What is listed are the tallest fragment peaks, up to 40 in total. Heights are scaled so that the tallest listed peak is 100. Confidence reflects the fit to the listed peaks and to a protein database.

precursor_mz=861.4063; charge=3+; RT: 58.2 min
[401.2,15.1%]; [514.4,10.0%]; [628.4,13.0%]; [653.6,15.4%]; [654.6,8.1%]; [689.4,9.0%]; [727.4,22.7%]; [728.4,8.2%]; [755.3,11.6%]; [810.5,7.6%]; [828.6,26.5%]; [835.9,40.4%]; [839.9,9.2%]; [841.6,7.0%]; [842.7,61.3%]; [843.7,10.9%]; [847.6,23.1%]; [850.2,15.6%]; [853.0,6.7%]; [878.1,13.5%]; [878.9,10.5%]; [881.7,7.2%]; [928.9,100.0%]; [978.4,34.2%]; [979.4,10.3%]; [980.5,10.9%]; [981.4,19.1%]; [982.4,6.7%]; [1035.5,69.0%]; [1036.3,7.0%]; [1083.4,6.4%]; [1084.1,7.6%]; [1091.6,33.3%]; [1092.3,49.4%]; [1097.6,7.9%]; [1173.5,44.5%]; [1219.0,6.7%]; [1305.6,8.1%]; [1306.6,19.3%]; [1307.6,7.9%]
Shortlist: {"(carb)-GHYLNVTAPSPEEMYERAEFAK": 0.35, "something unlisted": 0.65}
Peaks accounted for:
ion	m/z
b3	401.2
b4	514.4
b5	628.4
b6	727.4
b6 iso1	728.4
b7-H2O	810.5
b7	828.6
y14++	842.7
y15++	878.1
b8-H2O	881.7
y16++	928.9
y17++	978.4
y18++	1035.5
y19++	1091.6
y20++	1173.5
b21++	1219.0

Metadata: This sample is of Acidithiobacillus caldus origin. Conditions of this sample: strain: DSM 8584; genome: GCF_000175575.2; setting: axenic continuous culture, 38 °C; medium: Mackintosh basal salt medium with 5 mM potassium tetrathionate, pH 2.0. The proteins had been digested by trypsin. Mass spectrometer: LTQ Orbitrap Elite. Fragmentation method: CID. Fragment masses are of low resolution, good to about 0.5 m/z.